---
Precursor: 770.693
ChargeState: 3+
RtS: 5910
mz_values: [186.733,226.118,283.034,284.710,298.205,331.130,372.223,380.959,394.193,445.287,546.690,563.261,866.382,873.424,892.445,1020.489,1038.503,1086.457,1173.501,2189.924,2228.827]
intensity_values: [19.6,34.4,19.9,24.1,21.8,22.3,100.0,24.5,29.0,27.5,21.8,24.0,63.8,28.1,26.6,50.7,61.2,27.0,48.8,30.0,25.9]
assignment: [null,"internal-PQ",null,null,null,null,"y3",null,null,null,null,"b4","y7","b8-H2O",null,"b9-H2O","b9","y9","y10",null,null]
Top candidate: YYVHGIASFVSGYGC(cam)NYPQK, 0.90
Modified residues: carbamidomethylation on C15; Formula: C107H148N26O30S; Theoretical neutral mass: 2309.0575 Da; Backbone bonds with an ion: 6 of 19; Protein: pancreatic elastase (CELA1, A0A671UDT7); Position in protein: 230-249; Taxon: Sparus aurata; Neutral mass: 2309.057 Da

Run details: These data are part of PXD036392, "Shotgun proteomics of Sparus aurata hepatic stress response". Species: Sparus aurata. Digestion protease: trypsin. Acquisition was done on Q Exactive.